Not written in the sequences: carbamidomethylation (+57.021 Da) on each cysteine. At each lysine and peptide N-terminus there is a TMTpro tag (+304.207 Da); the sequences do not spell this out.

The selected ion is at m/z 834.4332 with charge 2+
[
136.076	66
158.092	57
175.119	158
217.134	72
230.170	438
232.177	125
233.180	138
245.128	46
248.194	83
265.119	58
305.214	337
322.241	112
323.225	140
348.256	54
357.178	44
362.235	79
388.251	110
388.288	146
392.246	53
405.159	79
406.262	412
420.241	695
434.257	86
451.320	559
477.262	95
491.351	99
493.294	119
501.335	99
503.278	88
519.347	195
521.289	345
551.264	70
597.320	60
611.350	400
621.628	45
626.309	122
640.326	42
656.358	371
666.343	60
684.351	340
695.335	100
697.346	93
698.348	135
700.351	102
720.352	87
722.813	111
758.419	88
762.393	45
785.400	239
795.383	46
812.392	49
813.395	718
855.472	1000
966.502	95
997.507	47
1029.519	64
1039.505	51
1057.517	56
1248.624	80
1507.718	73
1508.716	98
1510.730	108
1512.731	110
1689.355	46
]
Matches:
1. DTYEPFCK | firm, 99%
Modifications: only the fixed ones | Calculated mass: 1666.8522 Da | Precursor mass error: -0.2 ppm | Share of listed intensity explained: 59% | Bonds covered: 7 of 7 | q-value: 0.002 | From protein: BTB/POZ domain-containing adapter for CUL3-mediated RhoA degradation protein 3 (Kctd10, Q7TPL3) | Residues: 132-139 | Order not fixed by the main ion series: none
Fragment matches:
451.320 → y1+
611.350 → y2+
758.419 → y3+
855.472 → y4+
1248.624 → y7+
420.241 → b1+
521.289 → b2+
684.351 → b3+
813.395 → b4+
1057.517 → b6+
966.502 → y5-H2O+
503.278 → b2-H2O+
666.343 → b3-H2O+
795.383 → b4-H2O+
1039.505 → b6-H2O+
392.246 → a1+
493.294 → a2+
656.358 → a3+
785.400 → a4+
1029.519 → a6+
217.134 → internal PF-CO
245.128 → internal PF
265.119 → internal TY
405.159 → internal PFC
136.076 → Y immonium
305.214 → whole tag

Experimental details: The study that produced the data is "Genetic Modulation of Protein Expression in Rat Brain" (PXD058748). Sample source (organism): Rattus norvegicus. Experimental condition: material: whole brain. The digesting enzyme was trypsin. Spectra were acquired by HCD fragmentation; the instrument was Orbitrap Fusion.